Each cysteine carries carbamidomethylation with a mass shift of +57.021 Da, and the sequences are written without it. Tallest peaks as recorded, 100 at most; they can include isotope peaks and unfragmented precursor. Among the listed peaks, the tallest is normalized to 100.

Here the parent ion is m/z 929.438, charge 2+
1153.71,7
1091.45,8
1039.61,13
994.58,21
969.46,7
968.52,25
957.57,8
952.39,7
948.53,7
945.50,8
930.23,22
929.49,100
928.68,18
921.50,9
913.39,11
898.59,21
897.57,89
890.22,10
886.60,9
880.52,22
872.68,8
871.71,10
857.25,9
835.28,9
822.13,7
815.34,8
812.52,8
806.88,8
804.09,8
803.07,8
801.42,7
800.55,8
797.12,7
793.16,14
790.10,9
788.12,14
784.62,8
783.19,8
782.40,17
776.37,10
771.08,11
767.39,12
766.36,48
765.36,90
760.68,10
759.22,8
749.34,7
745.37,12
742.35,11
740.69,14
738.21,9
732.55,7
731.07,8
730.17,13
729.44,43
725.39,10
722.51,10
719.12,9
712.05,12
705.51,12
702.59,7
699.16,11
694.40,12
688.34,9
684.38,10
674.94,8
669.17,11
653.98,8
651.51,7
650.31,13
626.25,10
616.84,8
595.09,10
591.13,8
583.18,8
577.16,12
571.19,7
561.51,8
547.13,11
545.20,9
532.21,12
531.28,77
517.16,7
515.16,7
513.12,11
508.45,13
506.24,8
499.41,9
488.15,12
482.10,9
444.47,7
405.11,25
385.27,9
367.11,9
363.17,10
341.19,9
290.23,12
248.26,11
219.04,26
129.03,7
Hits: {"M(+15.99)AADTAQNAAPAPTPADTK": "99%"}
Precursor neutral mass: 1856.861 Da
Identified fragments: 219.04 = b2, 248.26 = y2, 290.23 = b3, 363.17 = y3, 405.11 = b4, 488.15 = b5-H2O, 506.24 = b5, 531.28 = y5, 532.21 = y5 M+1, 577.16 = b6, 688.34 = b7-NH3, 729.44 = y7, 782.40 = y8-H2O, 800.55 = y8, 897.57 = y9, 898.59 = y9 M+1, 968.52 = y10, 969.46 = y10 M+1, 1039.61 = y11, 1153.71 = y12

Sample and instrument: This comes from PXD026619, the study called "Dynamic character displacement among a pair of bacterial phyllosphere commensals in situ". Species in the dataset: Rhizobium sp. Leaf68 and Sphingomonas sp. Leaf257. enzyme=trypsin. Fragmentation by HCD; spectra measured on Orbitrap Fusion. Fragment masses are of low resolution, good to about 0.5 m/z.